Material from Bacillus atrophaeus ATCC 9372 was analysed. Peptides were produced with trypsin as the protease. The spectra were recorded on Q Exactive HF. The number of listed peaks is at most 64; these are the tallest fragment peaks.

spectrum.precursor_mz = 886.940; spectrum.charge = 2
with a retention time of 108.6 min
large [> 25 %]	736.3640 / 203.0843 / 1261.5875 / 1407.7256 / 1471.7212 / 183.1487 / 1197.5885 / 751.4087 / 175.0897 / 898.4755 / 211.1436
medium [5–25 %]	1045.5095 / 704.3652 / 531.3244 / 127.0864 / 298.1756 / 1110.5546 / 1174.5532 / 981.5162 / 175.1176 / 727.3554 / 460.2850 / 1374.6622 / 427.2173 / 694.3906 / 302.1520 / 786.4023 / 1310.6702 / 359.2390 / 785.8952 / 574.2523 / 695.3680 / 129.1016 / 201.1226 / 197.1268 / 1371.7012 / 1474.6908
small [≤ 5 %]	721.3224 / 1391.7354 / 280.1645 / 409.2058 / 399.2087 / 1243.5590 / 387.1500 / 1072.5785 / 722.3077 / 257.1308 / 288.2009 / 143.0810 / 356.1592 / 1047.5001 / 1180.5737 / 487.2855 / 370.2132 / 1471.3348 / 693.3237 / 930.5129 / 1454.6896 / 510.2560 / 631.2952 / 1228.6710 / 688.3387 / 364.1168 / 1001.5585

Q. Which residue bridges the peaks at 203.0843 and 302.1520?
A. With a residue mass of 99.0684, valine (V) matches the gap of 99.0677.

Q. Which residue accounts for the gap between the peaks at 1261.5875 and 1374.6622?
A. A gap of 113.0747 fits leucine or isoleucine (L/I), residue mass 113.0841.

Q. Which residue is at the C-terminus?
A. R = arginine.

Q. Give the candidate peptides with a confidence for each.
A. AMVPLSEM[+15.9949]FGYATALR, very strong

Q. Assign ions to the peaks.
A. y1 175.1176 | y2 288.2009 | y3 359.2390 | y4 460.2850 | y5 531.3244 | y6 694.3906 | y7 751.4087 | y8 898.4755 | y9 1045.5095 | y10 1174.5532 | y11 1261.5875 | y11^2+ 631.2952 | y12 1374.6622 | y13 1471.7212 | y13^2+ 736.3640 | y14^2+ 785.8952 | b2 203.0843 | b3 302.1520 | b4 399.2087 | y9-CH4SO 981.5162 | y10-CH4SO 1110.5546 | y11-CH4SO 1197.5885 | y12-CH4SO 1310.6702 | y13-CH4SO 1407.7256 | y13-NH3 1454.6896 | y13-CH4SO^2+ 704.3652 | y13-H2O^2+ 727.3554 | a2 175.0897 | PL-CO internal 183.1487 | VP internal 197.1268 | LS internal 201.1226 | PL internal 211.1436 | PLS-H2O internal 280.1645 | PLS internal 298.1756 | SEM[+15.9949] internal 364.1168 | PLSE internal 427.2173 | PLSEM[+15.9949] internal 574.2523 | PLSEM[+15.9949]F internal 721.3224 | y14^2+ isotope 786.4023

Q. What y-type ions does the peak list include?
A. y1, y2, y3, y4, y5, y6, y7, y8, y9, y10, y11, y12, y13 and y14.

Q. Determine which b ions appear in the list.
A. b2, b3 and b4.